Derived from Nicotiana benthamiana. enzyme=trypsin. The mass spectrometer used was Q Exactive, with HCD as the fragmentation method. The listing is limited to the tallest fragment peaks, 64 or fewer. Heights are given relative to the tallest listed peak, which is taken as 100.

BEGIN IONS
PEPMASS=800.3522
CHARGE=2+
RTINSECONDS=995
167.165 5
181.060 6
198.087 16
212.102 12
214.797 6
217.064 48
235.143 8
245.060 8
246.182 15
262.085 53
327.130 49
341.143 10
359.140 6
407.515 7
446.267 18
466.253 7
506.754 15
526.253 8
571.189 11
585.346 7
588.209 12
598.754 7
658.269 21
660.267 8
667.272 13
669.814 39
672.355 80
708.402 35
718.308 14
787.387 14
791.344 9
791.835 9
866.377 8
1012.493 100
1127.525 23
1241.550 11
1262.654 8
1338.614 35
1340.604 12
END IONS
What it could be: {"M[Oxidation]NPNDPQDPEAEVK": "firm, 99%"}
Calculated mass: 1598.6883 Da; Precursor error: +1.0 ppm; Backbone bonds with an ion: 8 of 13; Residues whose order the peaks leave open: M1-N2, P6-Q7, P9-E10, A11-E12, V13-K14
Assignments: b2-CH4SO (198.09), int. NP (212.10), b2-NH3 (245.06), y2 (246.18), b2 (262.09), int. PND (327.13), b3 (359.14), y4 (446.27), y9++ (506.75), int. PEAEV (526.25), b5-NH3 (571.19), b5 (588.21), int. PNDPQD (667.27), y12++ (669.81), y6 (672.36), y13-NH3++ (718.31), y7 (787.39), parent-H2O++ (791.34), parent-NH3++ (791.84), y9 (1012.49), y10 (1127.53), y11 (1241.55), y12 (1338.61)